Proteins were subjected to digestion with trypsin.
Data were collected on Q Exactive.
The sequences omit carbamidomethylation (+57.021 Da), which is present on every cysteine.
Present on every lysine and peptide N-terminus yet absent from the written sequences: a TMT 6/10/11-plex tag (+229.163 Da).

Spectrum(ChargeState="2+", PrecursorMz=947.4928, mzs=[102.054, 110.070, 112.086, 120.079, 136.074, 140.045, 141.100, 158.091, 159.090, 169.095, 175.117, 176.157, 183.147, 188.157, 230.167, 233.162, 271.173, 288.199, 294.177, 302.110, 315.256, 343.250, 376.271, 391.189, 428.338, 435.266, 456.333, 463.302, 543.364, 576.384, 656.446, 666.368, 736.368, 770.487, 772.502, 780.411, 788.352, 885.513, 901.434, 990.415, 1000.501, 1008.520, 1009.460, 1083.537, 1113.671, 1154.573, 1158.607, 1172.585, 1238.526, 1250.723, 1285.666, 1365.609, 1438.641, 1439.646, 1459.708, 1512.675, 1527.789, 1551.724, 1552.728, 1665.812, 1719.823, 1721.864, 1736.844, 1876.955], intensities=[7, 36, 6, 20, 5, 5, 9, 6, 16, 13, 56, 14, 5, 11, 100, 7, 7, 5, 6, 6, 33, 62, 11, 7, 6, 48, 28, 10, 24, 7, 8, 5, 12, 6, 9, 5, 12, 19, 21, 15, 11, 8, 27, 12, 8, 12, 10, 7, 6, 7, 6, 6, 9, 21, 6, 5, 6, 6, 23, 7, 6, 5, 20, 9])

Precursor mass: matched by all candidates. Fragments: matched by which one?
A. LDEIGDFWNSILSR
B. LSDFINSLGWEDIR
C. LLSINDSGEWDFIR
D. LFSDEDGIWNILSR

Choose C, LLSINDSGEWDFIR.

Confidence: 99%
Peak labels:
- 175.12: y1
- 288.20: y2
- 435.27: y3
- 736.37: y5
- 1009.46: y8
- 1238.53: y10
- 1438.64: y12
- 1551.72: y13
- 343.25: b1
- 456.33: b2
- 543.36: b3
- 656.45: b4
- 770.49: b5
- 885.51: b6
- 1158.61: b9
- 1459.71: b11
- 158.09: y1-NH3
- 271.17: y2-NH3
- 315.26: a1
- 428.34: a2
- 302.11: int WD
- 102.05: imm E
- 112.09: imm R-NH3
- 120.08: imm F
- 159.09: imm W
- 230.17: intact tag